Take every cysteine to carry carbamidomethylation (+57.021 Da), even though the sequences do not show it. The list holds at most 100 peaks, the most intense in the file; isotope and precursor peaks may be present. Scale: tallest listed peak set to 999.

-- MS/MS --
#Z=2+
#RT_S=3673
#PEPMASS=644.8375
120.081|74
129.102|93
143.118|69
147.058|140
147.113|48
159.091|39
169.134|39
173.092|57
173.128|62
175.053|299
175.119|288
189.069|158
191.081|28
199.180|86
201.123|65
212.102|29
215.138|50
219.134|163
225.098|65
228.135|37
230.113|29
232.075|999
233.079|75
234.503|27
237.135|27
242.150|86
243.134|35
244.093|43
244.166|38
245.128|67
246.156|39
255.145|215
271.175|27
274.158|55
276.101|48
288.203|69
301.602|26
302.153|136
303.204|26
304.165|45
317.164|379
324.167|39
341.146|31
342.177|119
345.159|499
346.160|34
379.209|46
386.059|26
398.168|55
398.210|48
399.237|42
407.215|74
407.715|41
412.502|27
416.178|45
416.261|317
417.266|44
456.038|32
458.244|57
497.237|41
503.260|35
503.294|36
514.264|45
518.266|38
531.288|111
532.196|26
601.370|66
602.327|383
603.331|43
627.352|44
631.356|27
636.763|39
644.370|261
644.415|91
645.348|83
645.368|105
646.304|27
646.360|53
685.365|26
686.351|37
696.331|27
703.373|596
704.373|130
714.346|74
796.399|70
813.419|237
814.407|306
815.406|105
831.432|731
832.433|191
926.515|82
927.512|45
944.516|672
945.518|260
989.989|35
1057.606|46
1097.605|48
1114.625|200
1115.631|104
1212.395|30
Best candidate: (+43.01)-MGLIQTADQLR
P(correct): 99%
Chemical formula: C53H93N17O18S
Theoretical neutral mass: 1287.6605 Da
Precursor mass error: -0.1 ppm
Explained intensity: 68%
Bonds covered: 10 of 10
From protein: Tyrosine-protein phosphatase non-receptor type 1 (PTPN1, P18031)
Neutral mass: 1287.660 Da
Fragment matches:
- 175.119: y1
- 288.203: y2
- 416.261: y3
- 531.288: y4
- 602.327: y5
- 703.373: y6
- 831.432: y7
- 944.516: y8
- 1057.606: y9
- 1114.625: y10
- 175.053: b1
- 232.075: b2
- 345.159: b3
- 458.244: b4
- 271.175: y2-NH3
- 399.237: y3-NH3
- 514.264: y4-NH3
- 685.365: y6-H2O
- 686.351: y6-NH3
- 813.419: y7-H2O
- 814.407: y7-NH3
- 407.215: y7-H2O++
- 147.058: a1
- 317.164: a3
- 173.092: TA internal
- 212.102: QT-H2O internal
- 230.113: QT internal
- 242.150: IQ internal
- 244.093: DQ internal
- 416.178: QTAD internal
- 233.079: b2 iso1
- 346.160: b3 iso1
- 407.715: y7-H2O++ iso1
- 417.266: y3 iso1
- 603.331: y5 iso1
- 704.373: y6 iso1
- 815.406: y7-NH3 iso1
- 832.433: y7 iso1
- 945.518: y8 iso1
- 1115.631: y10 iso1

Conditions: Sample from Homo sapiens. The digestion used trypsin. Fragmentation was carried out by HCD.